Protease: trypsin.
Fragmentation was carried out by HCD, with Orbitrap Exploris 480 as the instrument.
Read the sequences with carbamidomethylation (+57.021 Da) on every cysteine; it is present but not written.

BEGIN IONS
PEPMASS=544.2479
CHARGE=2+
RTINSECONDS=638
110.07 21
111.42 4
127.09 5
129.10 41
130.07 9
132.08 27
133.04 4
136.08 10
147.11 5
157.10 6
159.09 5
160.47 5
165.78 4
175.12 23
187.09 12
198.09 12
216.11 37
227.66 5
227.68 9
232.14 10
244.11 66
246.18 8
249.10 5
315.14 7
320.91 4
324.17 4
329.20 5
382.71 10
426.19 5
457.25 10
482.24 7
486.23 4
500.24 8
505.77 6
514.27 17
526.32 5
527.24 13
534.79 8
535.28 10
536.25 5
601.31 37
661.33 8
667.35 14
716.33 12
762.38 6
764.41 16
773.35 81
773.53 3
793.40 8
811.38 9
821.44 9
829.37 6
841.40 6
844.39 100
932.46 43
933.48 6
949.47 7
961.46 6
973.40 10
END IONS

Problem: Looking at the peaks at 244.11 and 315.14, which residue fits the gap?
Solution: The separation is 71.03, consistent with alanine (A) at residue mass 71.04.

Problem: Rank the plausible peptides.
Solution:
1. GWAGDSGPQGR, 0.99

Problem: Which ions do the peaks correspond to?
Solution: 844.39 (y9), 773.35 (y8), 244.11 (b2), 216.11 (a2), 601.31 (y6), 175.12 (y1), 514.27 (y5), 716.33 (y7), 232.14 (y2), 457.25 (y4), 315.14 (b3), 159.09 (Imm-W)